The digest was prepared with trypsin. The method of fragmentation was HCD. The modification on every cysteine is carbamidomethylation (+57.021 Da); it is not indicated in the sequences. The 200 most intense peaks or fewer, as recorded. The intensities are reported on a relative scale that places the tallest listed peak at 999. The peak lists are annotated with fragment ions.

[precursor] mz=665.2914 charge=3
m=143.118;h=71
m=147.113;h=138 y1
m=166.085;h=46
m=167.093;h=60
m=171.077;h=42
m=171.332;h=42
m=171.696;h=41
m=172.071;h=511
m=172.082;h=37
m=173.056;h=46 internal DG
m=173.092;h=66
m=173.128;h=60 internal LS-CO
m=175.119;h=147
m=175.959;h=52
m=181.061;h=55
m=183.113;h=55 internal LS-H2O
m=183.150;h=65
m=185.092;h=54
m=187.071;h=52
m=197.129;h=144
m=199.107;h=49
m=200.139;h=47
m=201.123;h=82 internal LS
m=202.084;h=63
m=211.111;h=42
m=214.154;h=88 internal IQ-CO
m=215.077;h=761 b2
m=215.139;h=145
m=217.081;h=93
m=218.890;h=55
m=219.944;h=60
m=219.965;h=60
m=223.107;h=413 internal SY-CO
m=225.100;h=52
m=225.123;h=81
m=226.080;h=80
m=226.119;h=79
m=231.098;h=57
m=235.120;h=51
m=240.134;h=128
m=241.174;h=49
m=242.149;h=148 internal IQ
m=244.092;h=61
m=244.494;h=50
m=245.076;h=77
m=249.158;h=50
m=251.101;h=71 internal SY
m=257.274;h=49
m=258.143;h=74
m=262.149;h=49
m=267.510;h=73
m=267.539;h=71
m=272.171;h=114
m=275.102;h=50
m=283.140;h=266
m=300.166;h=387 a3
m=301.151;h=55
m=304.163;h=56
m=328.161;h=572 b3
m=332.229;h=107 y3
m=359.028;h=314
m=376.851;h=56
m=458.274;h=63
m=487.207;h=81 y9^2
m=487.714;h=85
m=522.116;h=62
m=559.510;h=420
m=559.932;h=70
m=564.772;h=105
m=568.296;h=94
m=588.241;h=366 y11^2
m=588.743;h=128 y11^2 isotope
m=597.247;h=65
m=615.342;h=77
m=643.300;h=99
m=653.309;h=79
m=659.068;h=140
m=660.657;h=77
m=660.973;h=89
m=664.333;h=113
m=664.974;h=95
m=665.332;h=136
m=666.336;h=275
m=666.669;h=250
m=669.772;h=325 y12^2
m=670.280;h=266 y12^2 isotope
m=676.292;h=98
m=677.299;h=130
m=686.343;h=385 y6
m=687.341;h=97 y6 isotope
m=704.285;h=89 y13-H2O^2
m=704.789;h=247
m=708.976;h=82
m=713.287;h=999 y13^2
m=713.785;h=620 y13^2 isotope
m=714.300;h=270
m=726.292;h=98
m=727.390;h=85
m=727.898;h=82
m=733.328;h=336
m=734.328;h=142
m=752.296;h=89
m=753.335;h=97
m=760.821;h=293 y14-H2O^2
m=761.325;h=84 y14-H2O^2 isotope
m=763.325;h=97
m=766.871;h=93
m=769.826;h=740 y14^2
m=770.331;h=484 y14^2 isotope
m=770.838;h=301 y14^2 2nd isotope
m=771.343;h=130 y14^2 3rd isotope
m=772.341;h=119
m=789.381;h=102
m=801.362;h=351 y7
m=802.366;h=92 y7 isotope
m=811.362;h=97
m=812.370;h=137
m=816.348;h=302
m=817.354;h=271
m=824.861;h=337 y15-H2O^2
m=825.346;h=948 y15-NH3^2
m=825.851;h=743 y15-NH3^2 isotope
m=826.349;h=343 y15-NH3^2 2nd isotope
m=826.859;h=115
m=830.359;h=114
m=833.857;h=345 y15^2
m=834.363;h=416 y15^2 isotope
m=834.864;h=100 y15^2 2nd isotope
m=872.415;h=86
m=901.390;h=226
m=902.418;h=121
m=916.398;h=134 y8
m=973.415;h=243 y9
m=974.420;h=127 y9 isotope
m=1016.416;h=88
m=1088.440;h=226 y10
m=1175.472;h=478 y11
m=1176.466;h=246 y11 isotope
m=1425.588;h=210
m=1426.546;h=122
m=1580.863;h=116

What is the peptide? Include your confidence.
(carb)-GNIQLSYSDGDDCGHGKK, probability 0.99

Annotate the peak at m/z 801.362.
The ion observed at m/z 801.362 is y7. It represents the last 7 residues (DCGHGKK), charge 1+.